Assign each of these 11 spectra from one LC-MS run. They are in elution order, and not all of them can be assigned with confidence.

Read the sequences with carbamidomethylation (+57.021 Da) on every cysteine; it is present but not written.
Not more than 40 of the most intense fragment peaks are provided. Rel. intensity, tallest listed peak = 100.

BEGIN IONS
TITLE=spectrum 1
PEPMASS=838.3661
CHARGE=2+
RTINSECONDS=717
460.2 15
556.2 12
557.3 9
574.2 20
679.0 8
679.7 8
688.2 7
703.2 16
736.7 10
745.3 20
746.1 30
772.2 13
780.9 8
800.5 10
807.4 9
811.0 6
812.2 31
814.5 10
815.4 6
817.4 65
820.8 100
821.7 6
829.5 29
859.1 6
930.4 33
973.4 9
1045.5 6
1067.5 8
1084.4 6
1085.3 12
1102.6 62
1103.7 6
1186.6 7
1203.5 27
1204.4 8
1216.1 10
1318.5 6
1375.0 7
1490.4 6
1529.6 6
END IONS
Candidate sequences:
1. N[+0.9840]ADGNTGDINENGQQK (85%)
2. NADGN[+0.9840]TGDINENGQQK (10%)
These differ only in where the modification sits.
Calculated monoisotopic mass: 1674.7081 Da
Mass error: +5.7 ppm
Backbone bonds with an ion: 10 of 15
Stretches of unproven order: D3-N5, E11-N12, G13-Q15
Assignments (best match): 817.4 y7, 1102.6 y10, 930.4 y8, 746.1 b8, 829.5 prec-H2O(2+), 1203.5 y11, 574.2 b6 or y5, 745.3 y14(2+), 703.2 y6, 460.2 y4, 556.2 b6-H2O or y5-H2O, 1085.3 b11-NH3, 973.4 b10, 780.9 y15(2+), 1204.4 y11 iso1, 679.0 y13-H2O(2+), 1186.6 y11-NH3, 1529.6 b15, 1103.7 y10 iso1, 859.1 b9, 1045.5 y9

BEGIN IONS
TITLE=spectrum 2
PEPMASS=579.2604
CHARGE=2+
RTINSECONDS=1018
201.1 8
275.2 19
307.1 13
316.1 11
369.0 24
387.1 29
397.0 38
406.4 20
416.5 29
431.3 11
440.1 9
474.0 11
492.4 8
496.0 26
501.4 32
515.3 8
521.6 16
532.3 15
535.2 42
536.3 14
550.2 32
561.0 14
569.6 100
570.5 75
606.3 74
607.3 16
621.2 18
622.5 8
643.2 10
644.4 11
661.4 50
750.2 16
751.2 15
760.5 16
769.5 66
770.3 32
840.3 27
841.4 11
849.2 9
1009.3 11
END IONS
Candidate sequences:
1. ADEAYAEVCK selected as M+2 (99%)
Calculated monoisotopic mass: 1154.4914 Da
Backbone bonds with an ion: 7 of 9
Stretches of unproven order: A1-E3
Assignments: 569.6 prec-H2O(2+), 606.3 y5, 769.5 y6, 535.2 y4, 770.3 y6 iso1, 550.2 b5, 387.1 b4, 840.3 y7, 369.0 b4-H2O, 621.2 b6, 607.3 y5 iso1, 750.2 b7, 532.3 b5-H2O, 536.3 y4 iso1, 307.1 y2, 1009.3 b9, 316.1 b3, 841.4 y7 iso1, 849.2 b8

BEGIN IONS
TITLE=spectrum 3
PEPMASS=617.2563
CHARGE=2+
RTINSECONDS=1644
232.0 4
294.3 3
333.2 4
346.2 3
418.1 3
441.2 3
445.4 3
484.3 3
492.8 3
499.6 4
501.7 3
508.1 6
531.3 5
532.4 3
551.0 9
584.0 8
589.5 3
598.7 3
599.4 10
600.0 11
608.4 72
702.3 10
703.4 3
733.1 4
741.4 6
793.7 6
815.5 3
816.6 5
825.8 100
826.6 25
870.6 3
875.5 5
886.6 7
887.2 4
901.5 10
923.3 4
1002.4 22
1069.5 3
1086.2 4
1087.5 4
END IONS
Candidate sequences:
1. CATCDANFFK (99%)
Calculated monoisotopic mass: 1232.4954 Da
Mass error: +2.1 ppm
Backbone bonds with an ion: 6 of 9
Specificity: one end was not made by the enzyme
Stretches of unproven order: C1-A2, D5-N7
Assignments: 608.4 prec-H2O(2+), 1002.4 y8, 901.5 y7, 741.4 y6, 1087.5 b9, 232.0 b2, 333.2 b3, 923.3 b8-NH3, 1069.5 b9-H2O, 441.2 y3, 294.3 y2

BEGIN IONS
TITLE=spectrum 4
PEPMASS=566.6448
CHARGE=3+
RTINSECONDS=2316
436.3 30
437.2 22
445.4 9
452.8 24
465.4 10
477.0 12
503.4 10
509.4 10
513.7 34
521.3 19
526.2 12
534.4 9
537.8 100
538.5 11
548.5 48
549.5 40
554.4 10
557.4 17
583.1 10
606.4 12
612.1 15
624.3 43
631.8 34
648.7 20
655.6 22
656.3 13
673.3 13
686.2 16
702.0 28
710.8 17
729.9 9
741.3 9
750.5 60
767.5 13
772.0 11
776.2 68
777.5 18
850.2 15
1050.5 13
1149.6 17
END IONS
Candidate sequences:
1. VVTPNLPEAEVITGMK (90%)
Calculated monoisotopic mass: 1696.9070 Da
Mass error: +3.3 ppm
Backbone bonds with an ion: 8 of 15
Specificity: one end was not made by the enzyme
Stretches of unproven order: T3-L6, P7-A9, T13-G14
Assignments: 537.8 y10(2+), 776.2 b15(2+), 750.5 y14(2+), 624.3 b6, 631.8 b12(2+), 436.3 y4, 702.0 b14-H2O(2+), 777.5 y7, 1149.6 b11, 710.8 b14(2+), 1050.5 b10, 767.5 b15-H2O(2+), 526.2 b10(2+), 606.4 b6-H2O

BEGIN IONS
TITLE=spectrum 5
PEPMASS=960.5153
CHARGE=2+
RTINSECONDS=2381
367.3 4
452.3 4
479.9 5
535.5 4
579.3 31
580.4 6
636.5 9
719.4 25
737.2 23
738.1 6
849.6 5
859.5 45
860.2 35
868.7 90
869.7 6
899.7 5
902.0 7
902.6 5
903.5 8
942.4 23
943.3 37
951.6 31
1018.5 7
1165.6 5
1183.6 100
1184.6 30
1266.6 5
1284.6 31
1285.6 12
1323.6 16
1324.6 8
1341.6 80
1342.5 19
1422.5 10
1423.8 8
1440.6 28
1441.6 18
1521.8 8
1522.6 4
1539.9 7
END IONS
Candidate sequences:
1. IAPVVVGTPAITETTAGHW (99%)
Calculated monoisotopic mass: 1919.0153 Da
Mass error: +0.4 ppm
Backbone bonds with an ion: 8 of 18
Specificity: one end was not made by the enzyme
Stretches of unproven order: I1-A2, P3-V4, P9-I11, T12-A16, G17-W19
Assignments: 1183.6 y11, 868.7 y17(2+), 1341.6 y13, 859.5 y17-H2O(2+), 1284.6 y12, 579.3 b6, 951.6 prec-H2O(2+), 1184.6 y11 iso1, 1440.6 y14, 719.4 b8-H2O, 737.2 b8, 1342.5 y13 iso1, 1441.6 y14 iso1, 1323.6 y13-H2O, 1285.6 y12 iso1, 636.5 b7, 1324.6 y13-H2O iso1, 1521.8 b16, 1018.5 b11, 1539.9 y15, 580.4 b6 iso1, 738.1 b8 iso1, 1165.6 y11-H2O, 1266.6 y12-H2O, 452.3 a5

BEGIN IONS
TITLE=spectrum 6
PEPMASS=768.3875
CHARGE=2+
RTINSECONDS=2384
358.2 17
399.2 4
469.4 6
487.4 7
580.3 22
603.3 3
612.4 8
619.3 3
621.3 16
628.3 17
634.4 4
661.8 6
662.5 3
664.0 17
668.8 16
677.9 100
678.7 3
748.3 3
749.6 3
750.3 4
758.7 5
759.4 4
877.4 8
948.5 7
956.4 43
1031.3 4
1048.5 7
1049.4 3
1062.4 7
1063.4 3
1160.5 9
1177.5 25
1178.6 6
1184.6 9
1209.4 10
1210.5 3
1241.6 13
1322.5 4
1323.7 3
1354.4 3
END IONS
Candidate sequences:
1. LVIFNAENFEPNK selected as M+1 (40%)
2. LVIFN[+0.9840]AENFEPNK (35%)
Assignments (best match): 1177.5 b10, 358.2 y3, 1209.4 y10, 1160.5 b10-NH3, 877.4 y7, 487.4 y4, 1062.4 y9, 948.5 y8, 1048.5 b9, 661.8 y11(2+), 1178.6 b10 iso1, 1322.5 y11, 634.4 y5, 748.3 y6, 1210.5 y10 iso1, 1063.4 y9 iso1, 1323.7 y11 iso1, 1049.4 b9 iso1

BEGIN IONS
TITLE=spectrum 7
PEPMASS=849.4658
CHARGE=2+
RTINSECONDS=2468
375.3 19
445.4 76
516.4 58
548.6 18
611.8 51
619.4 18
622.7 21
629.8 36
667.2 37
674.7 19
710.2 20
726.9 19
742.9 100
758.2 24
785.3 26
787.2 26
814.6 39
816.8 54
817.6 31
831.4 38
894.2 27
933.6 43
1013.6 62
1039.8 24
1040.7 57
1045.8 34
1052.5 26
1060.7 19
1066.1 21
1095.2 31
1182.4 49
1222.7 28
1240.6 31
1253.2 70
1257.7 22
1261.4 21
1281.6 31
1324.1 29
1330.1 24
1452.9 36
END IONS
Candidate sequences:
1. ALIDSNAEAALIAAAQR (90%)
Calculated monoisotopic mass: 1696.9108 Da
Mass error: +3.7 ppm
Backbone bonds with an ion: 5 of 16
Specificity: one end was not made by the enzyme
Stretches of unproven order: A1-A7, A9-L11, A14-R17
Assignments: 445.4 y4, 1013.6 y10, 516.4 y5, 814.6 b8, 629.8 y6

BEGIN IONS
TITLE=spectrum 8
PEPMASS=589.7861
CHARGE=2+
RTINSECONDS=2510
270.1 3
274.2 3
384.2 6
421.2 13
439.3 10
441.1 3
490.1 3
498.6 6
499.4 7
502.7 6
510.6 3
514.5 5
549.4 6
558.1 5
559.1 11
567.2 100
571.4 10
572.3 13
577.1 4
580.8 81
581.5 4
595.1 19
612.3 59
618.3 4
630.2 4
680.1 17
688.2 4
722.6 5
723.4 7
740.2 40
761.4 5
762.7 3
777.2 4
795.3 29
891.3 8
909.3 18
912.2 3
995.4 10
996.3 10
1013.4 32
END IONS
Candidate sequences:
1. GVLNDIQDGTF (99%)
Calculated monoisotopic mass: 1177.5615 Da
Mass error: -3.3 ppm
Backbone bonds with an ion: 7 of 10
Specificity: one end was not made by the enzyme
Stretches of unproven order: G1-L3, D8-G9
Assignments: 567.2 y5, 580.8 prec-H2O(2+), 612.3 b6, 740.2 b7, 1013.4 b10, 795.3 y7, 595.1 b6-NH3, 909.3 y8, 680.1 y6, 421.2 y4-H2O, 996.3 b10-NH3, 995.4 b10-H2O, 439.3 y4, 891.3 y8-H2O, 723.4 b7-NH3, 499.4 b5, 384.2 b4, 777.2 y7-H2O, 270.1 b3, 912.2 b9

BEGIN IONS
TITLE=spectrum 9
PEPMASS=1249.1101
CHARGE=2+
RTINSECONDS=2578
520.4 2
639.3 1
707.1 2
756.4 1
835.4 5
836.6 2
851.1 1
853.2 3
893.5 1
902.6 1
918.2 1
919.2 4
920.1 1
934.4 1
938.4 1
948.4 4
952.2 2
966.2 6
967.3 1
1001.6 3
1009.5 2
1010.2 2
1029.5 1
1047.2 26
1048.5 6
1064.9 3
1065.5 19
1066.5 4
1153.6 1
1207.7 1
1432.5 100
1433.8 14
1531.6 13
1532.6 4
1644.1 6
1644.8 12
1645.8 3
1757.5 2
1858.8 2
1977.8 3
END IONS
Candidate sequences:
1. M[+15.9949]AEYQTILVPEAELDEEPLYK (90%)
Calculated monoisotopic mass: 2496.1982 Da
Mass error: +3.0 ppm
Backbone bonds with an ion: 5 of 20
Specificity: one end was not made by the enzyme
Stretches of unproven order: M1-Q5, T6-I7, P10-E17, P18-K21
Assignments: 1432.5 y12, 1047.2 b9-H2O, 1065.5 b9, 1531.6 y13, 1644.8 y14, 966.2 b8, 835.4 b7-H2O, 948.4 b8-H2O, 1066.5 b9 iso1, 1532.6 y13 iso1, 853.2 b7, 1977.8 b17, 1645.8 y14 iso1, 1858.8 y16, 967.3 b8 iso1

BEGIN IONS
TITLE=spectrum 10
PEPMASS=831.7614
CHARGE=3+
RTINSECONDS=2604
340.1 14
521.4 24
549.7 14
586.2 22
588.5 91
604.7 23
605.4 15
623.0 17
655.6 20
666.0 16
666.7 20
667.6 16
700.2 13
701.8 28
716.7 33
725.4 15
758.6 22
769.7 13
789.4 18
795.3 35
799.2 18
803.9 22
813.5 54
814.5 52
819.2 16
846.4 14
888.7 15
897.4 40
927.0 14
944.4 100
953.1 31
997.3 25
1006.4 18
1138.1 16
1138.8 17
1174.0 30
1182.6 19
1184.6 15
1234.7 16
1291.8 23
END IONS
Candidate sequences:
1. IANAIGATSGSVAAFTDSASIPSWAK (60%)
Assignments: 588.5 y5, 897.4 b20(2+), 716.7 b16(2+), 1174.0 b25(2+), 997.3 y21-H2O(2+), 1291.8 y12-H2O, 655.6 y12(2+), 666.7 b15(2+), 1006.4 y21(2+), 1138.8 b24(2+), 1184.6 b14

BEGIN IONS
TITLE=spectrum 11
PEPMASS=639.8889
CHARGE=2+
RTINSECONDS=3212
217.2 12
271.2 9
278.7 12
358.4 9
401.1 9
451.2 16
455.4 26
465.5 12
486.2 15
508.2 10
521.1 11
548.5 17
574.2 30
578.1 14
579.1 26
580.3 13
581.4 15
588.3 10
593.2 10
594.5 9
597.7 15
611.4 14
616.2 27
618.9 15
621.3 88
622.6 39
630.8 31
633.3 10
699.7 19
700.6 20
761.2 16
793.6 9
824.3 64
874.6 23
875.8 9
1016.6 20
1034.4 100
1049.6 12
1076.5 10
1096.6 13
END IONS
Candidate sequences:
1. ELSPQLGVPIIL (55%)
Assignments: 1034.4 b10, 824.3 b8, 630.8 prec-H2O(2+), 455.4 y4, 1016.6 b10-H2O, 611.4 y6, 358.4 y3

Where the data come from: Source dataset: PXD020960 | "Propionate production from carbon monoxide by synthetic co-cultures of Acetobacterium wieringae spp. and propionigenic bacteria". Species in the dataset: Acetobacterium wieringae and Anaerotignum neopropionicum DSM 3847. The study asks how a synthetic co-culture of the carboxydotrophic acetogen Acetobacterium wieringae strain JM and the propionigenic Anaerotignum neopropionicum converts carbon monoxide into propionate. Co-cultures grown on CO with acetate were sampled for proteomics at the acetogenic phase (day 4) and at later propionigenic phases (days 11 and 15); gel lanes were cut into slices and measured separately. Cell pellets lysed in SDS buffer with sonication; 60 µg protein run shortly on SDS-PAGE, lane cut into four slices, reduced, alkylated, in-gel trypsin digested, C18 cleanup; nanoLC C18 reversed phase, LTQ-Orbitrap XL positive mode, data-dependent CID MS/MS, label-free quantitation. Experimental condition: strain: Acetobacterium wieringae strain JM + Anaerotignum neopropionicum DSM 3847; material: cell pellet; treatment: carbon monoxide with 20 mM acetate; medium: basal medium with 1 mM formate, 0.1 g/L yeast extract, 20 mM acetate, CO/N2/CO2 (50:30:20) headspace; time: day 15; extract: SDS lysate, in-gel trypsin digest; fraction: gel slice 3. Peptides were generated by digestion with trypsin. For these spectra the fragmentation method was CID. Low-resolution MS/MS; allow 0.5 m/z on fragment masses.